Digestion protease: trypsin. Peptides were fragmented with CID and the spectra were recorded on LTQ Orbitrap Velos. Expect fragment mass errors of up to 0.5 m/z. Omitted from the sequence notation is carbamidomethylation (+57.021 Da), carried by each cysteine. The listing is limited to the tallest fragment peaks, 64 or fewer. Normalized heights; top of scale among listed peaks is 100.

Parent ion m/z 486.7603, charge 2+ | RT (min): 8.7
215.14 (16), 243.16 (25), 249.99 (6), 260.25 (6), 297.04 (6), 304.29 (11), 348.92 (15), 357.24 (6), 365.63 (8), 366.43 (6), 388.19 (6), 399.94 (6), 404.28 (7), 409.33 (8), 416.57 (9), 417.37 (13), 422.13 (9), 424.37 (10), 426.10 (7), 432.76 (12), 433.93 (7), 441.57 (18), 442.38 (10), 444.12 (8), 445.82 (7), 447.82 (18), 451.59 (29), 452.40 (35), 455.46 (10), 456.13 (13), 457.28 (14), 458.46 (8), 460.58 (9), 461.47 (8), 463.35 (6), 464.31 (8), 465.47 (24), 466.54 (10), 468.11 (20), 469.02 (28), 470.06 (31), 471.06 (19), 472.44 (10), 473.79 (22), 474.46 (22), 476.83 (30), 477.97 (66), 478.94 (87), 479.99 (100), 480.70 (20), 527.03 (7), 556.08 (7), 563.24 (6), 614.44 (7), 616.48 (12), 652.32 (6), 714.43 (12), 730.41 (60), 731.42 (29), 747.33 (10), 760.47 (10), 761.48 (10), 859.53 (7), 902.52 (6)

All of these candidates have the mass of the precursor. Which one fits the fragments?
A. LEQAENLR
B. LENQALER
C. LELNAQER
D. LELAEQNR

Which one? B, LENQALER.

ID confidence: 0.95
Assigned peaks: [(215.14, "a2"), (243.16, "b2"), (304.29, "y2"), (357.24, "b3"), (417.37, "y3"), (477.97, "parent-18(2+)"), (616.48, "y5"), (652.32, "b6-17"), (730.41, "y6"), (731.42, "y6 isotope"), (859.53, "y7")]